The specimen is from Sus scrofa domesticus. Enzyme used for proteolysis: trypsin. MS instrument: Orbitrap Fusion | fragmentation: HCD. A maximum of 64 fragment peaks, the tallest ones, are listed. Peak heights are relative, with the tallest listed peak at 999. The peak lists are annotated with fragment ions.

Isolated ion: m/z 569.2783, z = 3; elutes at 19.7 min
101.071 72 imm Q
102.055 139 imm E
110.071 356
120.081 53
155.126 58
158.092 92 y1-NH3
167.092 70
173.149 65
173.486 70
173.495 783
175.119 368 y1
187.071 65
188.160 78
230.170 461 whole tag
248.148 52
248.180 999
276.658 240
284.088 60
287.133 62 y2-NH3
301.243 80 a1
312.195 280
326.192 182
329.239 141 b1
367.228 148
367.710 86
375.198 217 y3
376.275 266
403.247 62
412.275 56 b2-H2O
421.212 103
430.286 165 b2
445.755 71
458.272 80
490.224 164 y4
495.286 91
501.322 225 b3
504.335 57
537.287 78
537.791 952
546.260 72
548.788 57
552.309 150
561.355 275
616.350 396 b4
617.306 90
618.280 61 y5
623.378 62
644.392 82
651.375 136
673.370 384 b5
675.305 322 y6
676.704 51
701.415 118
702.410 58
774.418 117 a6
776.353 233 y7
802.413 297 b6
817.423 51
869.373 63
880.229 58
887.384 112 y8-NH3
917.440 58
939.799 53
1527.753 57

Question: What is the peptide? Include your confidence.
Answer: [TMT6plex]-VTADGEQTGQDAER
Reliability: 99%

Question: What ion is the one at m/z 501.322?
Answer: m/z 501.322 corresponds to b3, i.e. the first 3 residues (VTA), charge 1+.